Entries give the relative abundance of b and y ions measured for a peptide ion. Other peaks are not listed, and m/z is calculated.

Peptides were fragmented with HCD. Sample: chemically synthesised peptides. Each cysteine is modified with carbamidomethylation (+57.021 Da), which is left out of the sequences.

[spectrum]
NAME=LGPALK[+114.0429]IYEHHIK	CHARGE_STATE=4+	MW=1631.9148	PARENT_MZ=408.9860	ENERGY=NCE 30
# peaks
[147.113, 81] y1,
[171.113, 70] b2,
[199.132, 8] y3 2+,
[260.197, 47] y2,
[267.661, 24] y4 2+,
[268.166, 19] b3,
[332.182, 12] y5 2+,
[339.203, 42] b4,
[397.256, 66] y3,
[413.714, 84] y6 2+,
[452.287, 13] b5,
[455.926, 3] y10 3+,
[470.256, 52] y7 2+,
[488.277, 99] y11 3+,
[507.284, 7] y12 3+,
[534.315, 91] y4,
[591.325, 76] y8 2+,
[647.867, 44] y9 2+,
[663.357, 63] y5,
[683.385, 72] y10 2+,
[694.425, 10] b6,
[731.912, 6] y11 2+,
[826.421, 100] y6,
[939.505, 55] y7,
[1181.643, 6] y8

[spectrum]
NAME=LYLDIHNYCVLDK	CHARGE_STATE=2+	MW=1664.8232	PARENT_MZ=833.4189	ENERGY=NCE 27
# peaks
[147.113, 39] y1,
[262.140, 49] y2,
[277.155, 67] b2,
[375.224, 33] y3,
[505.266, 79] b4,
[524.748, 23] y8 2+,
[581.290, 16] y9 2+,
[596.776, 12] b9 2+,
[634.323, 16] y5,
[638.803, 23] y10 2+,
[695.345, 91] y11 2+,
[755.409, 23] b6,
[776.877, 40] y12 2+,
[797.386, 25] y6,
[869.452, 14] b7,
[911.429, 53] y7,
[1032.515, 19] b8,
[1048.488, 100] y8,
[1161.572, 40] y9,
[1192.546, 19] b9,
[1276.599, 42] y10,
[1291.614, 32] b10,
[1389.683, 26] y11,
[1404.698, 35] b11,
[1519.725, 19] b12

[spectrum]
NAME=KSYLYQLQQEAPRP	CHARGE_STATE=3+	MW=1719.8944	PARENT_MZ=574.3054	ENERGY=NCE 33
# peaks
[116.071, 28] y1,
[185.116, 2] y3 2+,
[216.134, 3] b2,
[272.172, 10] y2,
[369.224, 52] y3,
[379.198, 7] b3,
[392.205, 10] b6 2+,
[413.214, 3] y7 2+,
[440.262, 59] y4,
[492.282, 43] b4,
[569.304, 61] y5,
[655.345, 40] b5,
[697.363, 100] y6,
[783.404, 45] b6,
[825.421, 34] y7,
[896.488, 22] b7,
[938.505, 12] y8,
[1024.546, 6] b8

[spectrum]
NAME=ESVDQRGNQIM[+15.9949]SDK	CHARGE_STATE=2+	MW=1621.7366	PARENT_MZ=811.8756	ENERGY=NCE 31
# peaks
[147.113, 29] y1,
[262.140, 18] y2,
[349.172, 47] y3,
[496.207, 29] y4,
[507.734, 6] b9 2+,
[596.791, 100] y10 2+,
[609.291, 6] y5,
[715.337, 6] b6,
[747.354, 24] y13 2+,
[886.401, 6] b8,
[1014.460, 18] b9,
[1127.544, 47] b10,
[1274.579, 18] b11,
[1476.638, 18] b13

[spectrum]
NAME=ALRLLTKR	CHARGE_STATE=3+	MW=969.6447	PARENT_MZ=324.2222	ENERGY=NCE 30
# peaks
[171.118, 10] b3 2+,
[175.119, 53] y1,
[185.128, 4] b2,
[202.634, 5] y3 2+,
[227.660, 2] b4 2+,
[303.214, 26] y2,
[341.230, 53] b3,
[393.769, 38] y6 2+,
[404.262, 71] y3,
[450.311, 100] y7 2+,
[454.314, 28] b4,
[517.346, 14] y4,
[567.398, 8] b5,
[630.430, 9] y5